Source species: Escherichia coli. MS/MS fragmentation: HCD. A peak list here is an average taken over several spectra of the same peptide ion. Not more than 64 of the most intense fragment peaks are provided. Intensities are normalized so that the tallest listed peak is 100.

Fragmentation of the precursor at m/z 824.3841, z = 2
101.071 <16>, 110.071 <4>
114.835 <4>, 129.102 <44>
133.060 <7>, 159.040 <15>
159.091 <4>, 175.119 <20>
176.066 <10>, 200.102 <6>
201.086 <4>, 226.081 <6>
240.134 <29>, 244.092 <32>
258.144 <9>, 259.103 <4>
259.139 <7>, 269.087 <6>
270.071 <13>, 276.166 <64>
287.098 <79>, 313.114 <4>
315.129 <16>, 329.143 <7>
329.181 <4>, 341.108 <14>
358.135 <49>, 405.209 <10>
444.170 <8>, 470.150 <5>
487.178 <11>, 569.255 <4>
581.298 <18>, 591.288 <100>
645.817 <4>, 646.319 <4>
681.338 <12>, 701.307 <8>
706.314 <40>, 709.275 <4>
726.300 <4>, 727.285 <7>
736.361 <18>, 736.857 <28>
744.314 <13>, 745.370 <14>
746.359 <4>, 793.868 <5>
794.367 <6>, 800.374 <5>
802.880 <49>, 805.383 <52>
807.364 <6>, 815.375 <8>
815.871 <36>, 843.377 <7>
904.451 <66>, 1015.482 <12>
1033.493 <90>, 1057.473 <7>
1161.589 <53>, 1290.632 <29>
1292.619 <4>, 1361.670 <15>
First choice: (carb)-DQAEKEVVDWETR (high)
PTMs: carbamylation on the N-terminus | Molecular formula: C69H106N20O27 | Calculated monoisotopic mass: 1646.7536 Da | Explained intensity: 82% | Source protein: UPF0337 protein YjbJ (yjbJ, P68206) | Taxon: Escherichia coli | Order not fixed by the main ion series: none
Assignments: imm(Q) 101.07; b(1) 159.04; imm(W) 159.09; y(1) 175.12; int(QA) 200.10; int(AE) 201.09; int(EK-H2O) 240.13; int(EK) 258.14; a(2) 259.10; y(2)-NH3 259.14; b(2)-H2O 269.09; b(2)-NH3 270.07; y(2) 276.17; b(2) 287.10; int(QAE) 329.14; int(AEK) 329.18; b(3)-NH3 341.11; b(3) 358.14; y(3) 405.21; b(4)-NH3 470.15; b(4) 487.18; y(9)^2 581.30; y(4) 591.29; y(10)^2 645.82; y(10)^2 isotope 646.32; y(11)^2 681.34; y(5) 706.31; b(6)-H2O 726.30; b(6)-NH3 727.29; y(12)-H2O^2 736.36; y(12)-NH3^2 736.86; b(6) 744.31; y(12)^2 745.37; y(6) 805.38; precursor-H2O^2 815.38; precursor-NH3^2 815.87; b(7) 843.38; y(7) 904.45; y(8)-H2O 1015.48; y(8) 1033.49; b(9) 1057.47; y(9) 1161.59; y(10) 1290.63; y(11) 1361.67